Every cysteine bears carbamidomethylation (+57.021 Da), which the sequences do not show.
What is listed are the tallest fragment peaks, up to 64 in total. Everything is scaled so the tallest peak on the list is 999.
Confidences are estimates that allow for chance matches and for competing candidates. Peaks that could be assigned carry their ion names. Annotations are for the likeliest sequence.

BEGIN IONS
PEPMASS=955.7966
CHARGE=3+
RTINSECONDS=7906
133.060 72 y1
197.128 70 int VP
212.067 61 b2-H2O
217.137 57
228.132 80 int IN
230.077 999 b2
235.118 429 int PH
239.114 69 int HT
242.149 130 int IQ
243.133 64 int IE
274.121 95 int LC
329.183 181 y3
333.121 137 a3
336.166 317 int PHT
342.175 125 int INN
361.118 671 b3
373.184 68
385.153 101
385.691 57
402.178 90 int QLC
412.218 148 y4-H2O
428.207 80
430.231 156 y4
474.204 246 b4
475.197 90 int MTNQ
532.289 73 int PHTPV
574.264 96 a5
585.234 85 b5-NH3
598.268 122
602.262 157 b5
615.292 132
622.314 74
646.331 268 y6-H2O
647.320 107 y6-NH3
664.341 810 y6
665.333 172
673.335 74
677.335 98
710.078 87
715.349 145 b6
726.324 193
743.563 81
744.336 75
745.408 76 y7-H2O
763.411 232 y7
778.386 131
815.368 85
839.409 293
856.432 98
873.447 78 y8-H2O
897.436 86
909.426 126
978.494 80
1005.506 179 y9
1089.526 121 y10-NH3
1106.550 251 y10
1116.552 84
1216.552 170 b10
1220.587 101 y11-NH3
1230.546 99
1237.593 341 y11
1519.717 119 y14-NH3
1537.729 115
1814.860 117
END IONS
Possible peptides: {"DNMIQLCINNIEAVMTNQVPHTPVN": "near certain, 99%"}
Modified residues: only the fixed ones; Molecular formula: C120H197N35O40S3; Monoisotopic mass: 2864.3619 Da; Backbone bonds with an ion: 14 of 24; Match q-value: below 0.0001; Observed mass: 2864.368 Da; Residues the ladder does not order: D1-N2, C7-N10, I11-V14, N17-Q18, P20-H21, P23-V24

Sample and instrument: Organism of origin: Staphylococcus aureus. 100 µg protein reduced (DTT), alkylated (iodoacetamide), trypsin digested, C18 cleaned; 500 ng on 50 cm PepMap C18 nanoLC, 155 min gradient; Orbitrap Fusion Lumos DDA, HCD, MS1 120k, MS2 30k. Proteolytic enzyme: trypsin. MS instrument: Orbitrap Fusion Lumos.